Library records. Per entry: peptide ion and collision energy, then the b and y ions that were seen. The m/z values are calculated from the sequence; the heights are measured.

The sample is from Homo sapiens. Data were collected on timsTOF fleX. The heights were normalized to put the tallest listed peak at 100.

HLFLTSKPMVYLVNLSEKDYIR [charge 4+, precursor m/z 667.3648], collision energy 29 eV
347.6978=63 "y5++"
398.2187=41 "b3+"
511.3027=95 "b4+"
577.8232=91 "b10++"
612.3504=56 "b5+"
618.8328=47 "y10++"
675.3748=65 "y11++"
699.3824=63 "b6+"
715.8969=51 "b12++"
765.4311=49 "b13++"
806.4407=100 "y13++"
822.4525=51 "b14++"
823.4308=63 "y6+"
827.4774=38 "b7+"
910.4629=40 "y7+"
920.4873=76 "y15++"

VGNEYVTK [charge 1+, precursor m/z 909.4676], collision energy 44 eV
248.1605=43 "y2+"
271.1401=44 "b3+"
347.2289=5 "y3+"
400.1827=53 "b4+"
510.2922=33 "y4+"
563.2460=49 "b5+"
639.3348=19 "y5+"
662.3144=100 "b6+"
753.3777=46 "y6+"
763.3621=34 "b7+"

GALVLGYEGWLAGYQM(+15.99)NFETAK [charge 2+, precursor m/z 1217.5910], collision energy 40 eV
319.1976=76 "y3+"
341.2183=73 "b4+"
448.2402=26 "y4+"
454.3024=85 "b5+"
674.3872=73 "b7+"
709.3515=100 "y6+"
803.4298=57 "b8+"
856.3869=38 "y7+"
860.4512=60 "b9+"
984.4455=53 "y8+"
1046.5305=55 "b10+"
1147.5088=41 "y9+"
1159.6146=67 "b11+"
1230.6517=23 "b12+"
1275.5674=78 "y11+"
1450.7366=47 "b14+"
1631.7522=31 "y14+"

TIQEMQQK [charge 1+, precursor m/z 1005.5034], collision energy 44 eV
403.2299=51 "y3+"
472.2402=66 "b4+"
534.2704=79 "y4+"
603.2807=47 "b5+"
663.3130=49 "y5+"
731.3392=34 "b6+"
791.3716=100 "y6+"
859.3978=29 "b7+"

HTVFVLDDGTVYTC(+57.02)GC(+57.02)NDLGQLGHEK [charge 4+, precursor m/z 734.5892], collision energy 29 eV
338.1823=34 "b3+"
349.2052=54 "b6++"
406.7187=6 "b7++"
470.2358=28 "y4+"
485.2507=17 "b4+"
543.2667=41 "b10++"
583.3198=21 "y5+"
584.3191=37 "b5+"
592.8010=100 "b11++"
664.3066=36 "y12++"
697.4032=6 "b6+"
711.3784=25 "y6+"
768.3999=26 "y7+"
794.8458=77 "y14++"
812.4301=34 "b7+"
876.3774=53 "y15++"
925.9116=52 "y16++"
927.4570=41 "b8+"
984.4785=45 "b9+"
1085.5262=26 "b10+"
1119.9731=35 "y20++"
1184.5946=12 "b11+"

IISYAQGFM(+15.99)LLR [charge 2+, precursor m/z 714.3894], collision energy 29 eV
227.1754=83 "b2+"
288.2030=50 "y2+"
401.2871=100 "y3+"
548.3079=27 "b5+"
548.3225=56 "y4+"
676.3665=80 "b6+"
695.3909=34 "y5+"
733.3879=42 "b7+"
752.4124=70 "y6+"
880.4564=34 "b8+"
880.4709=45 "y7+"
951.5081=82 "y8+"
1027.4917=45 "b9+"
1140.5758=18 "b10+"
1201.6034=33 "y10+"

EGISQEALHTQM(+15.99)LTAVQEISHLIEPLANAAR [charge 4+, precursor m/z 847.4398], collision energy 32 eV
300.1554=67 "b3+"
356.7086=81 "y7++"
515.2460=38 "b5+"
597.7911=38 "b11++"
615.3573=7 "y6+"
644.2886=59 "b6+"
712.4100=100 "y7+"
778.3747=53 "b14++"
813.8932=42 "b15++"
831.4521=96 "y15++"
841.4526=36 "y8+"
863.4274=75 "b16++"
880.9863=93 "y16++"
965.4687=30 "b9+"
967.0287=43 "y18++"
1023.5707=86 "y19++"
1161.1177=22 "y21++"
1338.1709=33 "b24++"

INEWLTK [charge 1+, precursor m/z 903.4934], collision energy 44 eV
228.1343=25 "b2+"
248.1605=63 "y2+"
357.1768=79 "b3+"
361.2445=34 "y3+"
543.2562=100 "b4+"
547.3239=56 "y4+"
656.3402=98 "b5+"
676.3665=44 "y5+"
757.3879=48 "b6+"
790.4094=25 "y6+"